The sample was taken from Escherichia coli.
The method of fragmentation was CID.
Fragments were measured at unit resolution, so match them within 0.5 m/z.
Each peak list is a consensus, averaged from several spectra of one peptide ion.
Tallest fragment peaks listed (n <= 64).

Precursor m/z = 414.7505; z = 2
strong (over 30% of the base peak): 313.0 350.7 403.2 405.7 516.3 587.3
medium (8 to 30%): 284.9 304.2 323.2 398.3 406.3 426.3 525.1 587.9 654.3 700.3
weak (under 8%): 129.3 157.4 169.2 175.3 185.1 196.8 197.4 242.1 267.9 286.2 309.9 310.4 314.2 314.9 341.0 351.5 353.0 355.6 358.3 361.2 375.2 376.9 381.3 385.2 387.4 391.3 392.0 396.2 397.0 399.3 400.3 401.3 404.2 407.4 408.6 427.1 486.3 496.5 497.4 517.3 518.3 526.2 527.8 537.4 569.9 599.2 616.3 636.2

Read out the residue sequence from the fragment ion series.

The neutral mass calculated from the precursor m/z 414.7505 and charge 2+ is 827.486 Da.

Series: y; read from: C-terminus; start: water plus a proton (19.018):
y2 304.2: +285.2 = a gap, perhaps E + R, or V + W
y3 403.2: +99.0 = V
y4 516.3: +113.1 = L/I
y5 587.3: +71.0 = A
y6 700.3: +113.0 = L/I
The last y ion falls 128.2 short of MH+, which corresponds to a gap, perhaps K/Q, or A + G

b series from the N-terminal end, starting value H+ (1.007):
b? 242.1: +241.1 = a gap, perhaps K/Q + L/I
b? 313.0: +70.9 = A
b? 426.3: +113.3 = L/I
b? 525.1: +98.8 = V
b? 654.3: +129.2 = E
From the last b ion to the whole peptide (MH+, less water): 156.2 = R

From these steps alone: [128.2 Da]LALVER. Leu and Ile weigh the same, so both are written L.

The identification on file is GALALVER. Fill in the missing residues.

The gap of 128.2 is GA, calculated 128.059.
Calculated mass 827.487 Da; observed 827.486 Da.

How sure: 99%
Interpreted peaks: 403.2 y3; 516.3 y4; 587.3 y5; 405.7 p-H2O^2; 313.0 b4; 350.7 y6^2; 304.2 y2; 525.1 b6; 700.3 y6; 426.3 b5; 654.3 b7; 398.3 a5; 242.1 b3; 517.3 y4 iso1; 404.2 y3 iso1; 427.1 b5 iso1; 385.2 y3-H2O; 526.2 b6 iso1